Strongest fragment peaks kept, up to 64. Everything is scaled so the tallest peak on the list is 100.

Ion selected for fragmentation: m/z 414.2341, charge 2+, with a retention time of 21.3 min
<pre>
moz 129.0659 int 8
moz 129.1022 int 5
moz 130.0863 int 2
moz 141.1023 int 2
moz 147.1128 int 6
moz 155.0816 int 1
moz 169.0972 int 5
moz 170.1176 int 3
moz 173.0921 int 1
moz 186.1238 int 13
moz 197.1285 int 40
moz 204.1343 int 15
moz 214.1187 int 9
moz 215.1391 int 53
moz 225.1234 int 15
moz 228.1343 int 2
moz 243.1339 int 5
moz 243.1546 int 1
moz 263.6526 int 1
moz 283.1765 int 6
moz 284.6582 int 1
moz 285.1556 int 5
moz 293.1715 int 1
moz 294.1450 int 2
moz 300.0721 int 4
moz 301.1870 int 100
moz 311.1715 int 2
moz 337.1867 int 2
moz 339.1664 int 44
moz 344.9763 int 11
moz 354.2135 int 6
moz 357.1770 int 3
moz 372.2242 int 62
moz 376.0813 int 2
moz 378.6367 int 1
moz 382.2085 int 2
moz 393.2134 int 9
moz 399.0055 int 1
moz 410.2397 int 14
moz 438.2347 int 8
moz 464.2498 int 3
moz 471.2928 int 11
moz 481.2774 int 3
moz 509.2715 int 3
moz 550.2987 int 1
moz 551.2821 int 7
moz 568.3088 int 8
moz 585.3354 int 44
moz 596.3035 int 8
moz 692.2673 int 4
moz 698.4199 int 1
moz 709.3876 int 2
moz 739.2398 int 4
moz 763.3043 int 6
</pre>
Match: EINVAPGK, 0.99
Modified residues: none | Molecular formula: C36H62N10O12 | Explained intensity: 76% | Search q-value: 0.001 | Organism: Homo sapiens | Order not shown by the fragments: none
Peak assignments:
<pre>
moz 129.0659 int 8 id none
moz 129.1022 int 5 id y1-H2O
moz 130.0863 int 2 id y1-NH3
moz 141.1023 int 2 id int. AP-CO
moz 147.1128 int 6 id y1
moz 155.0816 int 1 id int. PG
moz 169.0972 int 5 id int. AP
moz 170.1176 int 3 id none
moz 173.0921 int 1 id none
moz 186.1238 int 13 id y2-H2O
moz 197.1285 int 40 id none
moz 204.1343 int 15 id y2
moz 214.1187 int 9 id int. NV
moz 215.1391 int 53 id a2
moz 225.1234 int 15 id b2-H2O
moz 228.1343 int 2 id int. IN
moz 243.1339 int 5 id b2
moz 243.1546 int 1 id none
moz 263.6526 int 1 id none
moz 283.1765 int 6 id y3-H2O
moz 284.6582 int 1 id y6-NH3^2
moz 285.1556 int 5 id int. NVA
moz 293.1715 int 1 id y6^2
moz 294.1450 int 2 id none
moz 300.0721 int 4 id none
moz 301.1870 int 100 id y3
moz 311.1715 int 2 id none
moz 337.1867 int 2 id none
moz 339.1664 int 44 id b3-H2O
moz 344.9763 int 11 id none
moz 354.2135 int 6 id y4-H2O
moz 357.1770 int 3 id b3
moz 372.2242 int 62 id y4
moz 376.0813 int 2 id none
moz 378.6367 int 1 id none
moz 382.2085 int 2 id int. NVAP
moz 393.2134 int 9 id none
moz 399.0055 int 1 id none
moz 410.2397 int 14 id none
moz 438.2347 int 8 id b4-H2O
moz 464.2498 int 3 id none
moz 471.2928 int 11 id y5
moz 481.2774 int 3 id none
moz 509.2715 int 3 id b5-H2O
moz 550.2987 int 1 id none
moz 551.2821 int 7 id none
moz 568.3088 int 8 id y6-NH3
moz 585.3354 int 44 id y6
moz 596.3035 int 8 id none
moz 692.2673 int 4 id none
moz 698.4199 int 1 id y7
moz 709.3876 int 2 id none
moz 739.2398 int 4 id none
moz 763.3043 int 6 id none
</pre>

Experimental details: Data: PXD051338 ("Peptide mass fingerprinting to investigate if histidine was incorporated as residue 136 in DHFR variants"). Organism(s): Escherichia coli. Experimental condition: material: SDS-PAGE gel band of in vitro translated DHFR (PURE system); extract: in-gel Asp-N digest. Proteins were cut into peptides with Asp-N. Mass spectrometer: Orbitrap Exploris 480.